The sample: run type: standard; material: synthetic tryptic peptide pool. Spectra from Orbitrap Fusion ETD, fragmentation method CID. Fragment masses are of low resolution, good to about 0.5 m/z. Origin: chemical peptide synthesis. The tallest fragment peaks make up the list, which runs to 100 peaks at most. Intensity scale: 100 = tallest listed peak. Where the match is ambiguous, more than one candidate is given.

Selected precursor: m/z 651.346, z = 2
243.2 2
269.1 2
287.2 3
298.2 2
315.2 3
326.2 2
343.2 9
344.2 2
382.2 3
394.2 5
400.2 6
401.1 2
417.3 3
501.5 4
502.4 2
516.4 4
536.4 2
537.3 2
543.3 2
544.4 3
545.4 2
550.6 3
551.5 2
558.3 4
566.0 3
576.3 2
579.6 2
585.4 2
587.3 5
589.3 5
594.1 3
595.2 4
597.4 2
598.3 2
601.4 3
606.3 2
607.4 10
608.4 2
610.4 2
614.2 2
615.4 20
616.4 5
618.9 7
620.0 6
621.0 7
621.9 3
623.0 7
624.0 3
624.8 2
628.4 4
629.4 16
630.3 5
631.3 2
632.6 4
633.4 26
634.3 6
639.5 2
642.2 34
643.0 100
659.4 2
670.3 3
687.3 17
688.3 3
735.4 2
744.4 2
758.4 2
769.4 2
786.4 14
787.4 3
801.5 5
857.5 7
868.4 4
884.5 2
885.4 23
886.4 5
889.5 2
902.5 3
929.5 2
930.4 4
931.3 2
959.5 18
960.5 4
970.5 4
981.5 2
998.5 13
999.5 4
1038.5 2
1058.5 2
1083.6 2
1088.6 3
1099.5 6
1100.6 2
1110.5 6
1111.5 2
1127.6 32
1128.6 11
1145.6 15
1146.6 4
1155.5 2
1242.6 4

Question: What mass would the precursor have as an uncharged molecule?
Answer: Mass (neutral) 1300.677 Da, computed as (m/z − 1.00728) × 2.

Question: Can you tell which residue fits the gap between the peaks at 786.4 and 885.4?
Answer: gap=99.0; residue=valine (V); residue mass=99.1

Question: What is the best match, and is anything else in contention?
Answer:
1. RGEGTGEVVLER	confident

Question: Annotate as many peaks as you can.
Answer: 287.2 (y2-NH3), 315.2 (a3), 326.2 (b3-NH3), 343.2 (b3), 382.2 (b4-H2O), 417.3 (y3), 516.4 (y4), 558.3 (b6), 597.4 (y5-H2O), 615.4 (y5), 616.4 (y5 isotope), 642.2 (prec-H2O++), 659.4 (a7), 670.3 (b7-NH3), 687.3 (b7), 688.3 (b7 isotope), 744.4 (y6), 758.4 (a8), 769.4 (b8-NH3), 786.4 (b8), 787.4 (b8 isotope), 801.5 (y7), 857.5 (a9), 868.4 (b9-NH3), 885.4 (b9), 886.4 (b9 isotope), 902.5 (y8), 959.5 (y9), 960.5 (y9 isotope), 981.5 (b10-NH3), 998.5 (b10), 999.5 (b10 isotope), 1088.6 (y10), 1110.5 (b11-NH3), 1111.5 (b11-NH3 isotope), 1127.6 (b11), 1145.6 (y11), 1146.6 (y11 isotope)